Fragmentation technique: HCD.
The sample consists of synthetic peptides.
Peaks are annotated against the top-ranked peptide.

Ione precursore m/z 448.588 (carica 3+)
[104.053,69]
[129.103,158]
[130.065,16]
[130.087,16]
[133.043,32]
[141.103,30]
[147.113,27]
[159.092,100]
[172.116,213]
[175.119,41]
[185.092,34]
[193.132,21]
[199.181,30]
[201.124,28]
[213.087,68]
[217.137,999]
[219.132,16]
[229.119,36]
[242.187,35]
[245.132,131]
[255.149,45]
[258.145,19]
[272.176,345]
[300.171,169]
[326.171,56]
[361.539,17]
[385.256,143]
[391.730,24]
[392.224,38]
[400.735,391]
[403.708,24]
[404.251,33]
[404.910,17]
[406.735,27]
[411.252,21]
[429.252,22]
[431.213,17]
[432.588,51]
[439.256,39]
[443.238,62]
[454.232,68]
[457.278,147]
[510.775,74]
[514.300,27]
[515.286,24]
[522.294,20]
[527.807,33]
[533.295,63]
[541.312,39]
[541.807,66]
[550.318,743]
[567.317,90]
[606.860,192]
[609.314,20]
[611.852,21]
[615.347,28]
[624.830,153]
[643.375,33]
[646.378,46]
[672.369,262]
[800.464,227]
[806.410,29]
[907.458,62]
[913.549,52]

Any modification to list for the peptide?
No, none.

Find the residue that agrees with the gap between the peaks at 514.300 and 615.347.
Between the peaks lies a gap of 101.047, matching threonine (T), for which the residue mass is 101.048.

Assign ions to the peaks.
175.119 → y1 +R
385.256 → y3 +PL
193.132 → y3²⁺
514.300 → y4 +E
615.347 → y5 +T
672.369 → y6 +G
800.464 → y7 +K
400.735 → y7²⁺
913.549 → y8 +I
457.278 → y8²⁺
550.318 → y9²⁺ +W
606.860 → y10²⁺ +I
404.910 → y10³⁺
245.132 → b2 +MI
431.213 → b3 +W
391.730 → y7-H2O²⁺
392.224 → y7-NH3²⁺
541.312 → y9-H2O²⁺
541.807 → y9-NH3²⁺
217.137 → a2
242.187 → IK internal
272.176 → IW-CO internal
300.171 → IW internal
104.053 → imm M
159.092 → imm W

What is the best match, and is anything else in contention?
MIWIKGTEPLR (98%)
Likely co-fragmented peptide: PDLITC(+57.02)LEKEK, 3+, precursor 449.24. Ions: y1 147.113, b2 213.087, b3 326.171, y3 404.251, b4 439.256, y4 533.295, y5 646.378, y6 806.410, y7 907.458